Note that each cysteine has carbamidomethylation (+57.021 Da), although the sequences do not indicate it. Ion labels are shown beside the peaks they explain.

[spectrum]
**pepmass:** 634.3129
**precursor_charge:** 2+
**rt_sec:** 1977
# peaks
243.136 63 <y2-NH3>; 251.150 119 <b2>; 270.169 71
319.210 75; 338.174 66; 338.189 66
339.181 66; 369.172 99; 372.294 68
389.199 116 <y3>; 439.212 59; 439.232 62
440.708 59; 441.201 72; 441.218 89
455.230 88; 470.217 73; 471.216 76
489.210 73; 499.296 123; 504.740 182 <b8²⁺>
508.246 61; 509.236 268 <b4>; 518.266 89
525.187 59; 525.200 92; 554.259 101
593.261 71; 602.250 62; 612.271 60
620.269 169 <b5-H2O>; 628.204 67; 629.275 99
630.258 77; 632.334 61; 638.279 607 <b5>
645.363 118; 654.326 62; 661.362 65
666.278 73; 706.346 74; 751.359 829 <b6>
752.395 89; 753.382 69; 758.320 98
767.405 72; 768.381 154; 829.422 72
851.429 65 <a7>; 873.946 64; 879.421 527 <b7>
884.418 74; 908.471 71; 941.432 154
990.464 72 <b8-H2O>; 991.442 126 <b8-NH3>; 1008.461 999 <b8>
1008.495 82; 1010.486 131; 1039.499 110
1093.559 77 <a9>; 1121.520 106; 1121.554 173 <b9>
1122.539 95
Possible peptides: {"LHEEEIQELQ": "high, 99%"}
Mods: none
Formula: C54H86N14O21
Theoretical neutral mass: 1266.6092 Da
Precursor error: +1.6 ppm
Bonds covered: 7 of 9
Protein's organism: Homo sapiens

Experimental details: The biological material was derived from Homo sapiens. Experimental condition: strain: FreeStyle 293-F; material: cells; treatment: glucagon (1-29); dose: 1 µM; time: 10 min. Cleavage enzyme: trypsin.